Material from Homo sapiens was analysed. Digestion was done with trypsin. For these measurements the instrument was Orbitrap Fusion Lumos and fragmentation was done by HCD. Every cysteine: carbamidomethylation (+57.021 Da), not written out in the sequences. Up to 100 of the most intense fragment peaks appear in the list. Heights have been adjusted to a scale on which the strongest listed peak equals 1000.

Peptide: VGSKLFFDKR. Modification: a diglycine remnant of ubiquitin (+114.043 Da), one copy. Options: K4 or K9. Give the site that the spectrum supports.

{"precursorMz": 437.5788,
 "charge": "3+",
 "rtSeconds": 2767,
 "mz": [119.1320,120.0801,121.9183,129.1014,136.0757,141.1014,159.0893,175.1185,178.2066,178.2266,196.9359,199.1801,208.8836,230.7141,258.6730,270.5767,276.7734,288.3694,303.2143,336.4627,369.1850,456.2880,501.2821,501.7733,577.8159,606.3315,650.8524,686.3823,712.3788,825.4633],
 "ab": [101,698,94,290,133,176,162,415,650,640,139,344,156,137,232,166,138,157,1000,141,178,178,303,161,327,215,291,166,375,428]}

K4, not K9, is consistent with y2 at 303.2143, y5 at 712.3788 and y6 at 825.4633. VGSK(gg)LFFDKR, with K4 as the site.

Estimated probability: 99%
Explained peaks:
* 120.0801 = imm. F
* 129.1014 = a2
* 175.1185 = y1
* 303.2143 = y2
* 577.8159 = y8^2+
* 606.3315 = y9^2+
* 712.3788 = y5
* 825.4633 = y6